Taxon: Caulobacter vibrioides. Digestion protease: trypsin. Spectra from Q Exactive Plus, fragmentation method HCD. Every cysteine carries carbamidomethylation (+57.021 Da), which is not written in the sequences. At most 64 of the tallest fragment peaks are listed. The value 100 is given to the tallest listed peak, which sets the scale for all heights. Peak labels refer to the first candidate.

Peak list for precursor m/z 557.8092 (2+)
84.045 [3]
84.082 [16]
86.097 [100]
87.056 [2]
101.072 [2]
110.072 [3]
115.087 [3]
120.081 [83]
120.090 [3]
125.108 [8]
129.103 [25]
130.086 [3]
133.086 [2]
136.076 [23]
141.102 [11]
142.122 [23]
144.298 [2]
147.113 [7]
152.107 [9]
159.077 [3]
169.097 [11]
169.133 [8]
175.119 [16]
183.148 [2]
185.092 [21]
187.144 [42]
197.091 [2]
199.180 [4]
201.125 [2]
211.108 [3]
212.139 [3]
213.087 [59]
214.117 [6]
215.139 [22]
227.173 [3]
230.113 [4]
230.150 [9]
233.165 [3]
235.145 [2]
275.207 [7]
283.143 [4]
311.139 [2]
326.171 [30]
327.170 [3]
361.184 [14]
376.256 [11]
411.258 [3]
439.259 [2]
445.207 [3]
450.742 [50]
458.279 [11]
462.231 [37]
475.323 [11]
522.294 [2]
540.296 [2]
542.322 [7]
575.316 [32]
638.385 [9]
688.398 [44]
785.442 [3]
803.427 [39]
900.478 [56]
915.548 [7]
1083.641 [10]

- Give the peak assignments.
  175.119: y1 +R, 361.184: y3 +GE, 462.231: y4 +T, 575.316: y5 +L, 688.398: y6 +L, 803.427: y7 +D, 900.478: y8 +P, 450.742: y8²⁺, 215.139: b2 +LT, 445.207: y4-NH3, 522.294: b5-H2O, 187.144: a2, 159.077: internal-TG, 185.092: internal-PD-CO, 199.180: internal-LL-CO, 213.087: internal-PD, 227.173: internal-LL, 326.171: internal-PDL, 84.045: imm E-H2O, 86.097: imm L/I

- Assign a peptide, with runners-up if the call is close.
  LTPDLLTGER
Confidence: confident

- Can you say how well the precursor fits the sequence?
  Referenced to the computed m/z of 557.8088, the error is +0.8 ppm.